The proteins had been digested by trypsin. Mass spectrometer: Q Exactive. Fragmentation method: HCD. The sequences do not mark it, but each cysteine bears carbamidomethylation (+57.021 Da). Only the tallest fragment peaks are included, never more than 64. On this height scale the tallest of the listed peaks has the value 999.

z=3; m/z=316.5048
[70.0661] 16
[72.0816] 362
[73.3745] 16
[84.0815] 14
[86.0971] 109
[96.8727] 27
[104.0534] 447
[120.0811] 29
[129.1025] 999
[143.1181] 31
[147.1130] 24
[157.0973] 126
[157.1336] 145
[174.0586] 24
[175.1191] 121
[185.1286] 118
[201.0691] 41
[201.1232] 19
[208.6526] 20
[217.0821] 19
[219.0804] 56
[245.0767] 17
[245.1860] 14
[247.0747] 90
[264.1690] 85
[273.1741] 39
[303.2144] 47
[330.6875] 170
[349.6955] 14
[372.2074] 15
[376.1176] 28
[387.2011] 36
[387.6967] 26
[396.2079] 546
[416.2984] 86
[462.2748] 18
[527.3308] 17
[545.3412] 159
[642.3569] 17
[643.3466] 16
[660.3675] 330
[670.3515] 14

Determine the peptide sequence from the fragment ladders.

The precursor ion (m/z 316.5048, charge 3+) has a neutral mass of 946.493 Da.

y series, C-terminal end first, starting from the mass of water plus a proton (19.018):
y1 175.1191: +156.1013 = R
y2 303.2144: +128.0953 = K
y3 416.2984: +113.0840 = L/I
y4 545.3412: +129.0428 = E
y5 660.3675: +115.0263 = D
Remaining mass between the last y ion and MH+: 287.13 = maybe M + R, or T + W; order not shown

Result: [287.13]DELKR, incomplete where a mass is shown. Each L may be isoleucine.

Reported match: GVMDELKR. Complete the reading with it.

- GVM: calculated 287.130, observed 287.13
Calculated mass 946.491 Da; observed 946.493 Da.

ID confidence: 0.99
Peak annotations: 72.0816 (Imm-V), 84.0815 (Imm-K-NH3), 86.0971 (Imm-L/I), 104.0534 (Imm-M), 129.1025 (a2), 157.0973 (b2), 175.1191 (y1), 208.6526 (y3 2+), 217.0821 (internal DE-CO), 219.0804 (internal MD-CO), 245.0767 (internal DE), 247.0747 (internal MD), 264.1690 (y4-H2O 2+), 273.1741 (y4 2+), 303.2144 (y2), 330.6875 (y5 2+), 376.1176 (internal MDE), 387.2011 (b7 2+), 387.6967 (y6-NH3 2+), 396.2079 (y6 2+), 416.2984 (y3), 527.3308 (y4-H2O), 545.3412 (y4), 642.3569 (y5-H2O), 643.3466 (y5-NH3), 660.3675 (y5)